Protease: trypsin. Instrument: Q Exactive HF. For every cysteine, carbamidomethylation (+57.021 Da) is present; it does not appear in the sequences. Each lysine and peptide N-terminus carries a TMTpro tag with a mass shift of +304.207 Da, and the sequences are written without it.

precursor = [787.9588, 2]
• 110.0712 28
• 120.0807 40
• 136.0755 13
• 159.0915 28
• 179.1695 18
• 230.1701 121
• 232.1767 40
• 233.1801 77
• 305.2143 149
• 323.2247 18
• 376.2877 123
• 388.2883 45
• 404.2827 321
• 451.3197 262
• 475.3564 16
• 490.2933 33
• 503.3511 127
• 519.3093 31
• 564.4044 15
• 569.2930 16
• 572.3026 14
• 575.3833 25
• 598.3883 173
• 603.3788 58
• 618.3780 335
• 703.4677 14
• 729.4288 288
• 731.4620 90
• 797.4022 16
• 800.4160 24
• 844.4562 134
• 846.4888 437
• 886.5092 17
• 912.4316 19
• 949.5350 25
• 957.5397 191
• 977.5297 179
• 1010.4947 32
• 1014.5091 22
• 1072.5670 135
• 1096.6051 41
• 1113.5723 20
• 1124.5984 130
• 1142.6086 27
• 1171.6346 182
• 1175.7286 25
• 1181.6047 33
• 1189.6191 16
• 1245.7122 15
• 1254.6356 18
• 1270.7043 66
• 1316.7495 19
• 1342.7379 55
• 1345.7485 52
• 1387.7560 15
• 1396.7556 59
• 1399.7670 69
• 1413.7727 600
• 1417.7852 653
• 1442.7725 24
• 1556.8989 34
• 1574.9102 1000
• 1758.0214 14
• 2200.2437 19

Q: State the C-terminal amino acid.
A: Lysine, symbol K.

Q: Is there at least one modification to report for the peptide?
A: No reportable modification.

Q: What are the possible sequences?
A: VVDLDMFK
ID confidence: very high, 99%

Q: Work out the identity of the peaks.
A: imm. F 120.08, intact tag 305.21, a1 376.29, b1 404.28, y1 451.32, a2 475.36, b2 503.35, y2 598.39, b3 618.38, a4 703.47, y3 729.43, b4 731.46, y4 844.46, b5 846.49, a6 949.54, y5 957.54, b6 977.53, y6 1072.57, a7 1096.61, b7 1124.60, y7 1171.63, parent 1574.91

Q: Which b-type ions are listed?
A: b1, b2, b3, b4, b5, b6 and b7.

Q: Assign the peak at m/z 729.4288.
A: The peak at m/z 729.4288 is the ion y3, which here means the last 3 residues (MFK), charge 1+.

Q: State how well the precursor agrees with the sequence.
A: Theoretical m/z 787.9590; mass error -0.3 ppm.

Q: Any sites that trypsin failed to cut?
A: No.